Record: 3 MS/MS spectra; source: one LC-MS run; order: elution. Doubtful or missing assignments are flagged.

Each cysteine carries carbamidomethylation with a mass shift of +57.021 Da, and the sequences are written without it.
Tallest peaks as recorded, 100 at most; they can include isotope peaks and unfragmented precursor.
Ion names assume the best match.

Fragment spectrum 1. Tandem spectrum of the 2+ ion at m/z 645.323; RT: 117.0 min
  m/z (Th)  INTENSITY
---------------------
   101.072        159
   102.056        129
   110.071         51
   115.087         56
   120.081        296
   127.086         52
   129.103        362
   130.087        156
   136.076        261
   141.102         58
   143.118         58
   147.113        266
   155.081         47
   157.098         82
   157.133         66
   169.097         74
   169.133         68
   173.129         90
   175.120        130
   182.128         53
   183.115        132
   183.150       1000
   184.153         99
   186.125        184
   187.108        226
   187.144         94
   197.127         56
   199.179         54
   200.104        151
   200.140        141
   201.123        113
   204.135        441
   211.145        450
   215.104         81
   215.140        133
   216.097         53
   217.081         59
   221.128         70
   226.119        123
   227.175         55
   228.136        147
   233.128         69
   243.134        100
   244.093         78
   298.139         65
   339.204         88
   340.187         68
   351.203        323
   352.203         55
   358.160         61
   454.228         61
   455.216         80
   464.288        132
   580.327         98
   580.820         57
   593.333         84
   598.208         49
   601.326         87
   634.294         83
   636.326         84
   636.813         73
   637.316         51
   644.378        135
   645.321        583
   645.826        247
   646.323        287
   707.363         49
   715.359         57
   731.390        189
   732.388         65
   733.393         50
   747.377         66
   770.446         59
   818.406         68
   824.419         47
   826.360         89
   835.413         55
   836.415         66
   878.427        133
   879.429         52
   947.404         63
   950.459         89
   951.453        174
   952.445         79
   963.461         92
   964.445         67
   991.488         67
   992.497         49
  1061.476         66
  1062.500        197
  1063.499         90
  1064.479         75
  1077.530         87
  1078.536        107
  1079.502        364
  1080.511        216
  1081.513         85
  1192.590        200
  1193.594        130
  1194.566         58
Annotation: 101.072 Imm-Q, 102.056 Imm-E, 120.081 Imm-F, 129.103 y1-H2O, 130.087 y1-NH3, 147.113 y1, 183.150 a2, 184.153 a2 isotope, 186.125 y2-H2O, 187.108 y2-NH3, 204.135 y2, 211.145 b2, 215.140 int(EL-CO), 216.097 int(QD-CO), 243.134 int(EL), 244.093 int(QD), 339.204 b3, 351.203 y3, 454.228 b4, 464.288 y4, 593.333 y5, 636.326 p-H2O++, 636.813 p-NH3++, 637.316 p-NH3++ isotope, 645.321 p++, 645.826 p++ isotope, 646.323 p++ 2nd isotope, 818.406 y7-H2O, 826.360 b7, 836.415 y7, 951.453 y8, 1079.502 y9, 1080.511 y9 isotope, 1081.513 y9 2nd isotope, 1192.590 y10, 1193.594 y10 isotope
Best candidate: PLQDQ[+0.9840]NELFGK 0.55; PLQ[+0.9840]DQNELFGK 0.30; PLQDQN[+0.9840]ELFGK 0.10
Localization is not certain.
Precursor neutral mass: 1288.631 Da

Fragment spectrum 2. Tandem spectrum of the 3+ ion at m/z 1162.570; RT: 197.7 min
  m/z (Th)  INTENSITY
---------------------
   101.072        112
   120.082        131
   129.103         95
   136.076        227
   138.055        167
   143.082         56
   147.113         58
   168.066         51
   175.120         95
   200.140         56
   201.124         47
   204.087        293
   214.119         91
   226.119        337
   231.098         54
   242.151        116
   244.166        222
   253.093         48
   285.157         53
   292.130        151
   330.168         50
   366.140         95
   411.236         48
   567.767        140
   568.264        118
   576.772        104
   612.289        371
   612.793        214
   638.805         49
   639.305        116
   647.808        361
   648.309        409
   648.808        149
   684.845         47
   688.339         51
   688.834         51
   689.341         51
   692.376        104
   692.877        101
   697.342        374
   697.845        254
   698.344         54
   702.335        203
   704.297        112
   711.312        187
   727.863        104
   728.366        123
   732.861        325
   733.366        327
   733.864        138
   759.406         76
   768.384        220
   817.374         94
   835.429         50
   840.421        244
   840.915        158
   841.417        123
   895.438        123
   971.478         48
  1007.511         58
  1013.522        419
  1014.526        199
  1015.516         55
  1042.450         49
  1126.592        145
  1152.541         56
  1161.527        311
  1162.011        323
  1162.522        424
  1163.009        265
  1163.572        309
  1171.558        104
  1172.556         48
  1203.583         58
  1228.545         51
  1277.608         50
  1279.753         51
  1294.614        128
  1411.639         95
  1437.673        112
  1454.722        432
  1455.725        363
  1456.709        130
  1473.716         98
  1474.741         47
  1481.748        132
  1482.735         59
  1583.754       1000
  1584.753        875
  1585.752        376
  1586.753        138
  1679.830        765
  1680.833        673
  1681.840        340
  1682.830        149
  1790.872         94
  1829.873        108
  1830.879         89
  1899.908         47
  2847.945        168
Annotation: 101.072 a1, 129.103 y1-H2O, 136.076 Imm-Y, 147.113 y1, 214.119 int(AAA), 242.151 int(AAV), 244.166 y2, 285.157 int(AAAA), 292.130 b2, 711.312 b5, 727.863 y13++, 728.366 y13++ isotope, 840.421 y15++, 840.915 y15++ isotope, 841.417 y15++ 2nd isotope, 971.478 y8, 1152.541 b10, 1171.558 y10, 1172.556 y10 isotope, 1294.614 b12, 1454.722 y13, 1455.725 y13 isotope, 1679.830 y15, 1680.833 y15 isotope, 1681.840 y15 2nd isotope, 1682.830 y15 3rd isotope, 1790.872 y16-H2O
Best candidate: QYYQQPTATAAAVAAAAQ[+0.9840]PQPSVAETYYQTAPK 0.45; QYYQQPTATAAAVAAAAQPQPSVAETYYQTAPK as its M+1 isotope 0.45
Precursor neutral mass: 3484.688 Da

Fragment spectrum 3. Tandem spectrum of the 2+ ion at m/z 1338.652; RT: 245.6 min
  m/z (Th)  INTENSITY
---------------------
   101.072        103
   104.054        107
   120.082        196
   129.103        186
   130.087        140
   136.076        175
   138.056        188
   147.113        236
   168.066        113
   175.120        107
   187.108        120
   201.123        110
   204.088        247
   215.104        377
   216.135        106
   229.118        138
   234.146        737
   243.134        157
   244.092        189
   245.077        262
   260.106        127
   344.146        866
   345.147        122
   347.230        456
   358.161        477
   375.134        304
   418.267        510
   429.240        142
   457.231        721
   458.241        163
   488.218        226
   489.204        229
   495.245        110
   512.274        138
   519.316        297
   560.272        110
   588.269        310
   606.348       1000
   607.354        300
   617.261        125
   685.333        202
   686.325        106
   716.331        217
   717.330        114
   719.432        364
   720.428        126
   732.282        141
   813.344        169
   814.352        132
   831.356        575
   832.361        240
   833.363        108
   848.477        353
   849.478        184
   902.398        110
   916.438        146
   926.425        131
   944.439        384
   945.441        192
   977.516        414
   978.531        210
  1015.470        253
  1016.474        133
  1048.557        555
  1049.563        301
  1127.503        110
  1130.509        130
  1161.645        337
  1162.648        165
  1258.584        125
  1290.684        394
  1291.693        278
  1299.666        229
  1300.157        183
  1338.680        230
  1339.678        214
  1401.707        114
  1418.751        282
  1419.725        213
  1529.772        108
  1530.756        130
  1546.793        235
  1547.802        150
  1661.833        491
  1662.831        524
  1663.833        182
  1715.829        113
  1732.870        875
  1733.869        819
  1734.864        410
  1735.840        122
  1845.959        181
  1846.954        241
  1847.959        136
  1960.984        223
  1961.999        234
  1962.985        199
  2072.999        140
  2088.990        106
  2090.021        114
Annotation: 101.072 Imm-Q, 104.054 Imm-M, 129.103 y1-H2O, 130.087 y1-NH3, 147.113 y1, 187.108 a2, 201.123 int(IS), 215.104 b2, 216.135 y2-H2O, 229.118 int(DI), 234.146 y2, 243.134 int(EL), 244.092 int(QD), 245.077 int(DE), 260.106 int(MQ), 344.146 b3, 345.147 b3 isotope, 347.230 y3, 358.161 int(DEL), 375.134 int(MQD), 418.267 y4, 429.240 a4, 457.231 b4, 488.218 int(LMQD), 489.204 int(DELM), 519.316 y5, 588.269 b5, 606.348 y6, 607.354 y6 isotope, 716.331 b6, 717.330 b6 isotope, 719.432 y7, 813.344 b7-H2O, 814.352 b7-H2O isotope, 831.356 b7, 832.361 b7 isotope, 833.363 b7 2nd isotope, 848.477 y8, 849.478 y8 isotope, 926.425 b8-H2O, 944.439 b8, 945.441 b8 isotope, 977.516 y9, 1015.470 b9, 1016.474 b9 isotope, 1048.557 y10, 1049.563 y10 isotope, 1130.509 b10, 1161.645 y11, 1162.648 y11 isotope, 1290.684 y12, 1291.693 y12 isotope, 1401.707 y13-NH3, 1418.751 y13, 1529.772 y14-NH3, 1546.793 y14, 1547.802 y14 isotope, 1661.833 y15, 1662.831 y15 isotope, 1663.833 y15 2nd isotope, 1715.829 y16-NH3, 1732.870 y16, 1733.869 y16 isotope, 1734.864 y16 2nd isotope, 1845.959 y17, 1846.954 y17 isotope, 1847.959 y17 2nd isotope, 1960.984 y18, 1961.999 y18 isotope
Best candidate: VDELMQDIADQQELAEEISTAISK 0.99
Elemental formula: C112H186N28O45S
Calculated mass: 2675.2848 Da
Bonds covered: 22 of 23
Precursor neutral mass: 2675.289 Da

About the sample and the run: The sample originates from Homo sapiens. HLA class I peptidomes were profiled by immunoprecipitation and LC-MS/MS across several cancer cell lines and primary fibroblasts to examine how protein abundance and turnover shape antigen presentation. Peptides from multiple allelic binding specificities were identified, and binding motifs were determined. Recorded for this sample: material: cells; extract: HLA class I bound peptides (immunoprecipitation); fraction: SCX fraction 1. Peptides were fragmented with HCD.